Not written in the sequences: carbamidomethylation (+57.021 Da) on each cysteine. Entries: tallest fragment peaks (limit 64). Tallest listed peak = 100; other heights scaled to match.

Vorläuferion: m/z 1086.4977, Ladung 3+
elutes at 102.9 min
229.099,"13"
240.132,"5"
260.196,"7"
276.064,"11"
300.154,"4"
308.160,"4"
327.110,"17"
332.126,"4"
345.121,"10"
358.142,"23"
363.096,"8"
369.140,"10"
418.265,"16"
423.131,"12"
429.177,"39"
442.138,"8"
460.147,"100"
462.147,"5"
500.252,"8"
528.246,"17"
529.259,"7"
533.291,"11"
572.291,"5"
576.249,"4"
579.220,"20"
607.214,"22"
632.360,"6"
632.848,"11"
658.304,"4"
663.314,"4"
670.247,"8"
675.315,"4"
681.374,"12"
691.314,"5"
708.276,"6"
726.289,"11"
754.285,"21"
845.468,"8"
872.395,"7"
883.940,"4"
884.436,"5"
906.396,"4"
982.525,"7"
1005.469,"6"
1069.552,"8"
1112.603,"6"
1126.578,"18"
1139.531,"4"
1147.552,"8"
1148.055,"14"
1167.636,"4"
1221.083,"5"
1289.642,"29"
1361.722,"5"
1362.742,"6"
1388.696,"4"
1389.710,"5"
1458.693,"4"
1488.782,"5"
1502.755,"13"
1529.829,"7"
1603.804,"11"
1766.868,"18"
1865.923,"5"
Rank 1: [Gln->pyro-Glu]-QVPSCDFFPMEAVYTNVYGSHNVVDSAIK
How sure: 99%
Modified residues: cyclisation to pyroglutamate on the N-terminus
Monoisotopic mass: 3256.4845 Da
Share of listed intensity explained: 70%
Cleavages seen: 18 of 28
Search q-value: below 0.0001
From protein: UDP-glucose 4-epimerase (capD, A0A0K2GG11)
Residues: 88-116
Organism: Nitrospira moscoviensis
What each peak is: 260.20: y2; 300.15: internal EAV; 308.16: b3; 327.11: internal PSC-H2O; 332.13: internal MEA; 345.12: internal PSC; 358.14: internal PME; 363.10: internal SCD; 418.27: y4; 423.13: internal CDF; 429.18: internal PMEA; 460.15: internal PSCD; 528.25: internal PMEAV; 533.29: y5; 607.21: internal PSCDF; 632.36: y6; 670.25: b6; 754.29: internal PSCDFF; 845.47: y8; 883.94: y16^2; 884.44: y16^2 13C; 982.53: y9; 1069.55: y10; 1126.58: y11; 1147.55: y21^2; 1148.06: y21^2 13C; 1221.08: y22^2; 1289.64: y12; 1388.70: y13; 1389.71: y13 13C; 1502.76: y14; 1603.80: y15; 1766.87: y16; 1865.92: y17

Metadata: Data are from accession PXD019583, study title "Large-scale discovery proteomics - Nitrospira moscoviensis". The specimen is from Nitrospira moscoviensis. The enzyme used for digestion was trypsin. The measurements were made on Q Exactive.